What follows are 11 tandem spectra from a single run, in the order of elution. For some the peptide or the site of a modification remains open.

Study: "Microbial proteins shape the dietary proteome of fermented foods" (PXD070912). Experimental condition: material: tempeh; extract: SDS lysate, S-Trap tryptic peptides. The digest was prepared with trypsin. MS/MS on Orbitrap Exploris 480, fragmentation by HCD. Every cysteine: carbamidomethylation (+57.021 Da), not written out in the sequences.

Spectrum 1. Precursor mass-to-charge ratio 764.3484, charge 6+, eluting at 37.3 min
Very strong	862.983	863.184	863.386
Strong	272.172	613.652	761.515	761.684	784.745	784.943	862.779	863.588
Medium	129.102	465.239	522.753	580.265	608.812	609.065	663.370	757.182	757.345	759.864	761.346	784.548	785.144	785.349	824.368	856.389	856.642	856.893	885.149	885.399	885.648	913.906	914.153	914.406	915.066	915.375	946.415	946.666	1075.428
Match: RPSHGKHEDDEDEDEEEDQPRPDHPPQRPSRPEQQEPR - about even, 60%; none of these - about even, 40%
Interpreted peaks:
mz,ion
761.684,precursor-NH3 6+ isotope
272.172,y2
761.515,precursor-NH3 6+
613.652,y15 3+
761.346,precursor-H2O 6+
522.753,b9 2+
465.239,b8 2+
663.370,b6
580.265,b10 2+

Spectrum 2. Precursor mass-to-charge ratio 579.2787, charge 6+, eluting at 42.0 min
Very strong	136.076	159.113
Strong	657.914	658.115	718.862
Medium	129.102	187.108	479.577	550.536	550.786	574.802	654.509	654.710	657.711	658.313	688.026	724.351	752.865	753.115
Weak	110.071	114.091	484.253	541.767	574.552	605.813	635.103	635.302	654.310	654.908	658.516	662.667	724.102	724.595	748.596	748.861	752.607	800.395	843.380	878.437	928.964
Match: SVGGYNDDANKQHDITGVYPEKDTGRHHFGR - highly likely, 90%
Precursor mass error: +4.0 ppm
Interpreted peaks:
mz,ion
159.113,a2
136.076,imm. Y
718.862,y12 2+
187.108,b2
479.577,y12 3+
484.253,y8 2+
605.813,y10 2+
928.964,y16 2+
800.395,y13 2+
878.437,y15 2+
541.767,y9 2+
110.071,imm. H

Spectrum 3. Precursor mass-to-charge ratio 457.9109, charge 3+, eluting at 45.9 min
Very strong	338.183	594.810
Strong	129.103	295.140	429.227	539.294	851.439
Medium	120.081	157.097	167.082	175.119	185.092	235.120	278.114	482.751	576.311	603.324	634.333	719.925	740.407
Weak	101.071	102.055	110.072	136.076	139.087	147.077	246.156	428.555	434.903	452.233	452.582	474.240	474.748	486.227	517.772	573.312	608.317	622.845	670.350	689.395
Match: QISPFIPHNYR - less likely, 35%; none of these - more likely than not, 65%
Interpreted peaks:
mz,ion
338.183,y2
295.140,y4 2+
120.081,imm. F
175.119,y1
101.071,a1
452.233,y3
136.076,imm. Y
110.072,imm. H
573.312,b5
517.772,b9 2+

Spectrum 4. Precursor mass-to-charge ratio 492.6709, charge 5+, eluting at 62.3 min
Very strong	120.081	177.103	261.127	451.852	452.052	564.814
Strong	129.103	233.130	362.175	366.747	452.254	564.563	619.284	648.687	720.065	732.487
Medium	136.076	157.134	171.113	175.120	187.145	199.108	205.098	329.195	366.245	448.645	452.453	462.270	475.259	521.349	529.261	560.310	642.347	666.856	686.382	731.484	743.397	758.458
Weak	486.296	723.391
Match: no reliable match

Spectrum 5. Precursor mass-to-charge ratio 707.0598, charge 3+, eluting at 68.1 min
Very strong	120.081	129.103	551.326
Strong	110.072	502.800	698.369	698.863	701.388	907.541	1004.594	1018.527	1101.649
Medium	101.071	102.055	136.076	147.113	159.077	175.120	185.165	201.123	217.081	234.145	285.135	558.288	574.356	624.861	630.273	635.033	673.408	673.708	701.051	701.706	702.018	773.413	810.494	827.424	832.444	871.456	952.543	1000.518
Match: TDGEQVLKFPPPHVIQVSK - almost certain, 99%
Precursor mass error: +4.8 ppm
Interpreted peaks:
mz,ion
129.103,y1-H2O
551.326,y10 2+
120.081,imm. F
907.541,y8
1004.594,y9
1101.649,y10
110.072,imm. H
1018.527,b9
502.800,y9 2+
701.388,precursor-NH3 3+
773.413,b14 2+
147.113,y1
102.055,imm. E
101.071,imm. Q
1000.518,b9-H2O
701.051,precursor-H2O 3+
234.145,y2
810.494,y7
635.033,y17 3+
558.288,b10 2+
630.273,b6
624.861,y11 2+
574.356,y5
217.081,b2
871.456,b8

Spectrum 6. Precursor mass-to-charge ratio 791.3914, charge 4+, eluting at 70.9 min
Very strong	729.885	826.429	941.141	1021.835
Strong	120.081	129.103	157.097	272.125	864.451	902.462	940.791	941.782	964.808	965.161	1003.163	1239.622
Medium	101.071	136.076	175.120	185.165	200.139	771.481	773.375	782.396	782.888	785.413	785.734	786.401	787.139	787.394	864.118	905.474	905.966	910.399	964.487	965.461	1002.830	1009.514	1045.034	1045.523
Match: VGDADDITSSLAHAHVDWRETDKAHIFR - highly likely, 90%
Precursor mass error: +2.7 ppm
Interpreted peaks:
mz,ion
729.885,y11 2+
1021.835,y27 3+
826.429,y21 3+
1003.163,y26 3+ isotope
129.103,a2
272.125,b3
864.451,y22 3+ isotope
940.791,y24 3+
157.097,b2
902.462,y23 3+
120.081,imm. F
864.118,y22 3+
1002.830,y26 3+
964.487,y25 3+
787.394,y12 2+
1009.514,y16 2+
175.120,y1
787.139,precursor-NH3 4+
905.474,y14 2+
771.481,y6
1045.034,y17 2+
200.139,int. KA

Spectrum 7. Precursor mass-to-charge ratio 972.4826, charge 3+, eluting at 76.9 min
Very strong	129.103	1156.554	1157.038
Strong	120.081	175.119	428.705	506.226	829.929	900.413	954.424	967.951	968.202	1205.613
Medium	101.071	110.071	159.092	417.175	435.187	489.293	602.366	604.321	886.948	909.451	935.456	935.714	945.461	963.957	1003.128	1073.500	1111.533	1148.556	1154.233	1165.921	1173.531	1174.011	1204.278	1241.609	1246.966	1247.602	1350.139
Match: not identified

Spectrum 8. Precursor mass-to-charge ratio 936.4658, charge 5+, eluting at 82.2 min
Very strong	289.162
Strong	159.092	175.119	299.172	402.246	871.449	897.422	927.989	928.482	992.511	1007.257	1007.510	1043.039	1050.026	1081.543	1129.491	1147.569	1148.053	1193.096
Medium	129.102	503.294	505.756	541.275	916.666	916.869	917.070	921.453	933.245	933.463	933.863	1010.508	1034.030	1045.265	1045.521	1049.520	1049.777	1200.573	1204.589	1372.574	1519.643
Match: no confident match

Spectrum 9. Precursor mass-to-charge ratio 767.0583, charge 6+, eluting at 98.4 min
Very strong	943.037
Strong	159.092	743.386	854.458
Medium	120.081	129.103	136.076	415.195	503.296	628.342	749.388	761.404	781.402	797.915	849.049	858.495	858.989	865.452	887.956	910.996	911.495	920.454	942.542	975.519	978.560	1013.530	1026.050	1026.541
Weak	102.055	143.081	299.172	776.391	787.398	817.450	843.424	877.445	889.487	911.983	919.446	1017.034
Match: unidentified

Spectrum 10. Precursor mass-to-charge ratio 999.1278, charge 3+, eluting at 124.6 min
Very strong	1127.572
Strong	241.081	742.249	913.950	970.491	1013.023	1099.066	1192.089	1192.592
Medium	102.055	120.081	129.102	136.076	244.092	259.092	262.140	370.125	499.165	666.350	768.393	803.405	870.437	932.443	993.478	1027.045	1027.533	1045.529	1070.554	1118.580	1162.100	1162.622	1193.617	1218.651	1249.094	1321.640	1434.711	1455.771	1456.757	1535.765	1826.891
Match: none found

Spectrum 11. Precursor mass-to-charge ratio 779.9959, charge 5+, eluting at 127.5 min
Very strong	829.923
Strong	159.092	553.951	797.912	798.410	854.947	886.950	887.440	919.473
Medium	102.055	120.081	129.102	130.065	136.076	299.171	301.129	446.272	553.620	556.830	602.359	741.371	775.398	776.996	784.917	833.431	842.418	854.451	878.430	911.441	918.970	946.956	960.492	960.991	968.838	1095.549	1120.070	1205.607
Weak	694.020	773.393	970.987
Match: no confident match